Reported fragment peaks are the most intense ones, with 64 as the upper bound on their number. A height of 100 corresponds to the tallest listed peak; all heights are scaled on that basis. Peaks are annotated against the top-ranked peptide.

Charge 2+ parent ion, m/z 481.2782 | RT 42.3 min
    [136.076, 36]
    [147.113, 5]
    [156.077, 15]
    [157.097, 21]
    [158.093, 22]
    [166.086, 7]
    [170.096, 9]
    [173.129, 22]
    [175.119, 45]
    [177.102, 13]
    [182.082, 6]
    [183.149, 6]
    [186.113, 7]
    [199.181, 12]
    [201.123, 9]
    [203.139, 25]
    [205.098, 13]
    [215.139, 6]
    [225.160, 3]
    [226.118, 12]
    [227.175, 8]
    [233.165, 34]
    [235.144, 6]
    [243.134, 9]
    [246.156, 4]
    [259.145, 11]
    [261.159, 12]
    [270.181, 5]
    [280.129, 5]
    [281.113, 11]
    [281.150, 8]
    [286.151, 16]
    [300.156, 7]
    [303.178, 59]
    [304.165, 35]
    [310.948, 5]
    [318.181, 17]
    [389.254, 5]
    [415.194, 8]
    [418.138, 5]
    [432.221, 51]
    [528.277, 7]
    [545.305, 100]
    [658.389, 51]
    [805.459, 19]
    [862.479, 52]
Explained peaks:
175.119: y1
246.156: y2
303.178: y3
432.221: y4
545.305: y5
658.389: y6
805.459: y7
862.479: y8
157.097: b2
304.165: b3
158.093: y1-17
415.194: y4-17
528.277: y5-17
177.102: int GF-28
199.181: int LL-28
205.098: int GF
215.139: int LE-28
227.175: int LL
233.165: int FL-28
243.134: int LE
261.159: int FL
300.156: int LEG
318.181: int GFL
Plausible peptides:
1. VGFLLEGAR	very high
Calculated monoisotopic mass: 960.5393 Da | Explained intensity: 71% | Cleavages seen: 8 of 8 | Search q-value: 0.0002 | Species: Equus caballus | Stretches of unproven order: none

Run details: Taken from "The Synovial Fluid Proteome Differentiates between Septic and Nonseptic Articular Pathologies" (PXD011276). The sample comes from Equus caballus. Sample details: material: synovial fluid; health: osteochondrosis; extract: ProteoMiner low-abundance protein enrichment, on-bead tryptic digest. Digested with trypsin. Acquisition was done on Q Exactive.